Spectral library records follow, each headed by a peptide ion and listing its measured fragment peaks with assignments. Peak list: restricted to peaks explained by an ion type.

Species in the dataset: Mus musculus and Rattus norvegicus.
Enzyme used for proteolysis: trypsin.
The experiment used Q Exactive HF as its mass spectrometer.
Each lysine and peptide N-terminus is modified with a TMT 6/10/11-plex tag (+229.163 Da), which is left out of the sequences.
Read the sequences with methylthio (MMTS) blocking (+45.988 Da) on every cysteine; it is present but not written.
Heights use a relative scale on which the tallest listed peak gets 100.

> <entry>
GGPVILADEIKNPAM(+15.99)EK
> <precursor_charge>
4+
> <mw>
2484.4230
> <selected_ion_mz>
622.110
          mz       height   assignment
--------------------------------------
     230.169         96.9  cleaved tag
     245.075         10.8       int DE
     287.190         22.2           b1
     344.211         38.5           b2
     376.273         29.3           y1
     410.723         13.4         y5²⁺
     441.262         10.0           b3
     505.315         24.2           y2
     512.336         60.9           a4
     540.331        100.0           b4
     588.351         30.7     y3-CH4SO
     625.420         22.0           a5
     646.371         14.7         y7²⁺
     652.351         20.0           y3
     653.414         95.7           b5
     702.915         10.7         y8²⁺
     756.440         11.5     y5-CH4SO
     766.498         15.1           b6
     824.945         12.9        y10²⁺
     828.467         10.2  y11-CH4SO²⁺
     833.497         20.6        b12²⁺
     860.465         21.2        y11²⁺
ID confidence: very strong, 99%

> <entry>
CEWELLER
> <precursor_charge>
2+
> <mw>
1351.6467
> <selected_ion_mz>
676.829
          mz       height   assignment
--------------------------------------
     112.086          8.0    imm R-NH3
     158.091         20.8       y1-NH3
     159.091         54.5        imm W
     175.118        100.0           y1
     215.138         19.5    int EL-CO
     230.169         97.7  cleaved tag
     243.132         19.7       int EL
     287.133         17.0       y2-NH3
     288.132          5.8    int EW-CO
     298.116          6.6   int EW-H2O
     304.160          5.5           y2
     316.128         11.4       int EW
     351.170         11.0           a1
     379.164         32.9           b1
     480.212         31.8           a2
     508.207         78.1           b2
     530.326         37.3           y4
     666.289         32.5           a3
     694.285         32.2           b3
     795.332         30.3           a4
     823.328         75.0           b4
     845.448         21.2           y6
     936.410         70.4           b5
    1049.493         24.5           b6
    1178.531         11.7           b7
ID confidence: very strong, 99%